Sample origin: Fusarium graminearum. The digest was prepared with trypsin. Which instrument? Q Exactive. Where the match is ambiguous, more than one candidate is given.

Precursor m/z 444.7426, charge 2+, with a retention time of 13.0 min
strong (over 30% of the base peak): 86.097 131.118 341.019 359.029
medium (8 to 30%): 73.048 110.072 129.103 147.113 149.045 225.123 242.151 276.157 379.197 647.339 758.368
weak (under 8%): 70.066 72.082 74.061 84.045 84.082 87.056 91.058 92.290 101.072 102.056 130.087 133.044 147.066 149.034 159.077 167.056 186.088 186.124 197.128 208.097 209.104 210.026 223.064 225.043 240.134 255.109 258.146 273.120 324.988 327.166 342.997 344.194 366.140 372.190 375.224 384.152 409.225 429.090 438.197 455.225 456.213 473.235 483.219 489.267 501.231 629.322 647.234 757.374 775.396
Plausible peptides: {"LQGTNVEK": "99%"}
PTMs: none
Elemental formula: C37H65N11O14
Theoretical neutral mass: 887.4712 Da
Intensity explained: 51%
Bonds covered: 6 of 7
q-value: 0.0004
Protein: Succinate--CoA ligase [ADP-forming] subunit beta, mitochondrial (FUG_LOCUS562353, A0A2H3HG16)
Precursor neutral mass: 887.471 Da
Annotated peaks: 72.08 -> immonium V; 74.06 -> immonium T; 84.05 -> immonium E-H2O; 84.08 -> immonium K-NH3; 86.10 -> immonium L/I; 87.06 -> immonium N; 101.07 -> immonium Q; 102.06 -> immonium E; 129.10 -> y(1)-H2O; 130.09 -> y(1)-NH3; 147.11 -> y(1); 159.08 -> int(GT); 186.09 -> int(QG); 225.12 -> b(2)-NH3; 242.15 -> b(2); 255.11 -> int(GTN-H2O); 258.15 -> y(2)-H2O; 273.12 -> int(GTN); 276.16 -> y(2); 372.19 -> int(GTNV); 375.22 -> y(3); 379.20 -> y(7)-H2O++; 489.27 -> y(4); 629.32 -> y(6)-H2O; 647.34 -> y(6); 758.37 -> y(7)-NH3; 775.40 -> y(7)